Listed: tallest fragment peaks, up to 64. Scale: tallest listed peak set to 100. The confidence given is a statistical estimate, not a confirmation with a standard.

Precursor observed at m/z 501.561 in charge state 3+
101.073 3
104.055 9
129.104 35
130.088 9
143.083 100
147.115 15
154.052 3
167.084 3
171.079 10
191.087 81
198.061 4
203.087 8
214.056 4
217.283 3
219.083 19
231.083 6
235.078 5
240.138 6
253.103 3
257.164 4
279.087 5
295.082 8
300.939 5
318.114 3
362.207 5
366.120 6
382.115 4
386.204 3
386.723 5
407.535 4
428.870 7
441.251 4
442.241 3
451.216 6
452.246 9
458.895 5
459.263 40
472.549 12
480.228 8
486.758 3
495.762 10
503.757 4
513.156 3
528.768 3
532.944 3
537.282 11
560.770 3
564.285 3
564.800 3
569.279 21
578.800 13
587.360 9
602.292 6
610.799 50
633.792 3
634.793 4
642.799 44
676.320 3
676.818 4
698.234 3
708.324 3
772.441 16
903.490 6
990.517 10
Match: SMM(ox)M(ox)SMGQKPSQK
P(correct): 98%
Not ruled out: none
Calculated monoisotopic mass: 1501.6397 Da | Matched intensity: 69% | Bonds covered: 10 of 12 | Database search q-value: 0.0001 | Neutral mass: 1501.661 Da | Residues whose order the peaks leave open: G7-Q8, S11-Q12
Fragment matches: a2 at 191.087; y11-CH4SO++ at 610.799; y11++ at 642.799; y4 at 459.263; y1-H2O at 129.104; y10++ at 569.279; b2 at 219.083; y7 at 772.441; y1 at 147.115; y12+++ at 472.549; y10-CH4SO++ at 537.282; y9 at 990.517; y9++ at 495.762; y1-NH3 at 130.088; Imm-M at 104.055; y8++ at 452.246; y5 at 587.360; precursor-CH4SO+++ at 480.228; internal M(ox)M(ox) at 295.082; y11+++ at 428.870; b3 at 366.120; y8 at 903.490; internal MM(ox) at 279.087; internal M(ox)S at 235.078; y7++ at 386.723; y3 at 362.207; internal M(ox)M(ox)S at 382.115; y4-H2O at 441.251; y2-H2O at 257.164; y12-CH4SO++ iso1 at 676.818; y12-CH4SO++ at 676.320; y10-NH3++ at 560.770; y11-H2O++ at 633.792; y12++ at 708.324; b4 at 513.156; Imm-Q at 101.073; y9-H2O++ at 486.758

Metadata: Sample conditions: material: bacterial cells; medium: meat simulation medium; time: exponential growth phase. Protein digestion was performed with trypsin. Peptides were fragmented with HCD and the spectra were recorded on Q Exactive HF-X.